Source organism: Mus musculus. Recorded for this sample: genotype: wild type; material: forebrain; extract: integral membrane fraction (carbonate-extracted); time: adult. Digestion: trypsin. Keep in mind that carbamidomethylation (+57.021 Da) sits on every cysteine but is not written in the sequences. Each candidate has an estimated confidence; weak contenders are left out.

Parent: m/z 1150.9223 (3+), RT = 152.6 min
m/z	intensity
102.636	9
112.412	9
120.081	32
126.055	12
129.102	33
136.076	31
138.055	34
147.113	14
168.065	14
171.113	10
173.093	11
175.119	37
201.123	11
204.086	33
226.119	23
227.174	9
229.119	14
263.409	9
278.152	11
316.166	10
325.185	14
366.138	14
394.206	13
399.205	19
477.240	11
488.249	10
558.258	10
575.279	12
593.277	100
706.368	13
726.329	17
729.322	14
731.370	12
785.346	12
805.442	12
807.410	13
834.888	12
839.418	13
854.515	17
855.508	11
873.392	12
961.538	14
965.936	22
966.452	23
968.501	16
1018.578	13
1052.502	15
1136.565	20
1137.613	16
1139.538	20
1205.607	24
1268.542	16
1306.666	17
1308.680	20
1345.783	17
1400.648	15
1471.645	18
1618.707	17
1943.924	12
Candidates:
1. KNPFTFLLGLLTPFATAFATCSSSATLPSMMK | 90%
Monoisotopic mass: 3449.7437 Da; Matched intensity: 38%; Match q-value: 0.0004; Order taken from the database: K1-L8, L10-T12, P13-A17, T20-C21, S23-A25, P28-M30
Explained peaks:
147.113,y1
278.152,y2
593.277,y5
706.368,y6
807.410,y7
1052.502,y10
1139.538,y11
1400.648,y13
1471.645,y14
1618.707,y15
961.538,b8
1018.578,b9
1345.783,b12
129.102,y1-18
575.279,y5-18
226.119,b2-17
316.166,int(PFA)
488.249,int(PFATA)
120.081,immonium F